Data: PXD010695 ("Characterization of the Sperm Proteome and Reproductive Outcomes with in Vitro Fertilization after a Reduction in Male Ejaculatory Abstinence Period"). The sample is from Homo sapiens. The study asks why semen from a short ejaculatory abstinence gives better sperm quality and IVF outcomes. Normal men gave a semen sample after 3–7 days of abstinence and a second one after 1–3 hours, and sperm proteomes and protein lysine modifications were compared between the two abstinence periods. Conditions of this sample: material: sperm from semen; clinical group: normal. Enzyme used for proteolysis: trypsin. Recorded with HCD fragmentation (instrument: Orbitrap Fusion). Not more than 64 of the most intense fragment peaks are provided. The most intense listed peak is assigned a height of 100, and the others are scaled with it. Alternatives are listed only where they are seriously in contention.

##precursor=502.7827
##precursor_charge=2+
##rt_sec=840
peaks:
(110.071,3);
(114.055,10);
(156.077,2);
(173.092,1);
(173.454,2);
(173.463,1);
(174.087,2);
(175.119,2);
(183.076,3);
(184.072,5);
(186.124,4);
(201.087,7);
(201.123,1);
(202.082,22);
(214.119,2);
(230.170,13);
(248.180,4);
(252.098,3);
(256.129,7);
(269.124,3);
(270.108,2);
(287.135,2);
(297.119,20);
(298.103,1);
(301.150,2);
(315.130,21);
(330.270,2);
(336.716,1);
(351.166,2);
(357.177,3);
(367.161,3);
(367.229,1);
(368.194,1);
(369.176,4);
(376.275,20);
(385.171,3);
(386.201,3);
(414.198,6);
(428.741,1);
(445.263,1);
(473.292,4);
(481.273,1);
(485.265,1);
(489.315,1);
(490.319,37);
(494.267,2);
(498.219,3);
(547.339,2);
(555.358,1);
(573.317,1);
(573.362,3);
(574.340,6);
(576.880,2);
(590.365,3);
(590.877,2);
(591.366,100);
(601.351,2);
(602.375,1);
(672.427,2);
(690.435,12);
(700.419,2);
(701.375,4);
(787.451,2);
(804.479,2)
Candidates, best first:
1. [+42.0106]-ASNVTNK[+229.1629] [secure, 99%]
Formula: C39[13C]4H74N11[15N]O15
Share of listed intensity explained: 81%
Neutral mass: 1003.551 Da
Assigned peaks:
* 591.366 = y(3)
* 490.319 = y(2)
* 202.082 = internal SN
* 315.130 = b(3)
* 297.119 = b(3)-H2O
* 376.275 = y(1)
* 230.170 = cleaved tag
* 690.435 = y(4)
* 114.055 = b(1)
* 201.087 = b(2)
* 414.198 = b(4)
* 574.340 = y(3)-NH3
* 184.072 = internal SN-H2O
* 473.292 = y(2)-NH3
* 186.124 = internal NV-CO
* 183.076 = b(2)-H2O
* 498.219 = b(5)-NH3
* 386.201 = a(4)
* 573.362 = y(3)-H2O
* 287.135 = a(3)
* 301.150 = internal SNV
* 174.087 = internal SN-CO
* 804.479 = y(5)
* 214.119 = internal NV
* 787.451 = y(5)-NH3
* 672.427 = y(4)-H2O
* 494.267 = precursor-NH3++
* 201.123 = internal VT
* 336.716 = y(4)-H2O++
* 173.092 = a(2)
* 298.103 = b(3)-NH3